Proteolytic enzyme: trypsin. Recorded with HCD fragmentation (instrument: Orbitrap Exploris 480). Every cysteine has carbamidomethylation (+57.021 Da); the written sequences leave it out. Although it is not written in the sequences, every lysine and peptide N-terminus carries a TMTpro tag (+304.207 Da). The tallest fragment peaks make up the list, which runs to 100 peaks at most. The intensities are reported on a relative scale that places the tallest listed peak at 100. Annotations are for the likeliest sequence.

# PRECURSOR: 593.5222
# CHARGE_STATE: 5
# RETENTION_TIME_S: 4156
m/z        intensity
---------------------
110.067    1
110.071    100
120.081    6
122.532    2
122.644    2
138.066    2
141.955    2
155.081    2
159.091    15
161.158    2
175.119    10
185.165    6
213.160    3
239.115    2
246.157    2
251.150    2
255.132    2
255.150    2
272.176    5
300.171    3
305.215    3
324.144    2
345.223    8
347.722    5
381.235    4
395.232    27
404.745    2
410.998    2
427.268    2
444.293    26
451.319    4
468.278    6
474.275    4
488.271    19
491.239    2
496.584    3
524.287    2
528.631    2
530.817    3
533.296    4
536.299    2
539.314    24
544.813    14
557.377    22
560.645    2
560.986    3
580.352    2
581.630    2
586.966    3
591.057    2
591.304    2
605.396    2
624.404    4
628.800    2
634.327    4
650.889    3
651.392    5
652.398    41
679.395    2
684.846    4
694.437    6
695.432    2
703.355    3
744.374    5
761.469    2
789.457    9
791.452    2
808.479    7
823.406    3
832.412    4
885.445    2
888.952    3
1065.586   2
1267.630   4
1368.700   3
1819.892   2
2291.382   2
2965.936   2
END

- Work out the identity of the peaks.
  175.119: y_1, 246.157: y_2, 345.223: y_3, 444.293: y_4, 557.377: y_5, 694.437: y_6, 347.722: y_6^2, 808.479: y_7, 404.745: y_7^2, 1065.586: y_9, 533.296: y_9^2, 1267.630: y_11, 634.327: y_11^2, 1368.700: y_12, 684.846: y_12^2, 832.412: y_15^2, 888.952: y_16^2, 468.278: b_1, 539.314: b_2, 652.398: b_3, 789.457: b_4, 395.232: b_4^2, 488.271: b_5^2, 544.813: b_6^2, 650.889: b_8^2, 679.395: b_9^2, 427.268: y_4-17, 791.452: y_7-17, 524.287: y_9-18^2, 744.374: y_13-18^2, 823.406: y_15-18^2, 624.404: a_3, 185.165: int. LV-28, 213.160: int. LV, 239.115: int. TH, 251.150: int. LH, 272.176: int. WL-28, 300.171: int. WL, 324.144: int. HW, 536.299: int. HWLV, 110.071: imm H, 159.091: imm W, 305.215: whole tag

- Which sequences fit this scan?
  1. YALHWLVLGTHTSDEQNHLVVAR (0.99)

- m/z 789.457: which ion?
  The m/z 789.457 peak is b_4, meaning the first 4 residues (YALH), charge 1+.

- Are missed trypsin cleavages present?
  The peptide contains none.

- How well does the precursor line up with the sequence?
  We calculate m/z 593.5220, so the error is +0.3 ppm.